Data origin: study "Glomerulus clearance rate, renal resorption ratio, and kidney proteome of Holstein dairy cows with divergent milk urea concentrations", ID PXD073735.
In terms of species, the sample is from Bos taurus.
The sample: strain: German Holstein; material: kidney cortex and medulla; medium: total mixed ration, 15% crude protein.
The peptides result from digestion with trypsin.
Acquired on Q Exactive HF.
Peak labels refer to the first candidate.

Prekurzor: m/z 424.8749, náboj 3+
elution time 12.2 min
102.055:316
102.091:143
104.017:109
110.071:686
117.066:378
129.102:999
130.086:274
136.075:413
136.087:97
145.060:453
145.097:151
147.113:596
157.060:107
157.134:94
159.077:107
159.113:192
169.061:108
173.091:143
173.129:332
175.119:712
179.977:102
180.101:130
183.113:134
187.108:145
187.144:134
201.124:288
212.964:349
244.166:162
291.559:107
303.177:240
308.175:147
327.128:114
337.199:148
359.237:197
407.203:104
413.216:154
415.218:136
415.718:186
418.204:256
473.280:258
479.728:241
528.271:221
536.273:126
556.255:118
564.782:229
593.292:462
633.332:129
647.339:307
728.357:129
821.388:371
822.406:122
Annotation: {"175.119": "y1", "359.237": "y3", "473.280": "y4", "647.339": "y6", "821.388": "y7", "479.728": "y8²⁺", "536.273": "y9²⁺", "564.782": "y10²⁺", "593.292": "y11²⁺", "145.060": "b2", "117.066": "a2", "110.071": "Imm-H"}
Top candidate: SGGLHC(pam)SSNAIR
Conf.: 99%
Other possibilities: -
Theoretical neutral mass: 1271.6041 Da | Explained intensity: 36% | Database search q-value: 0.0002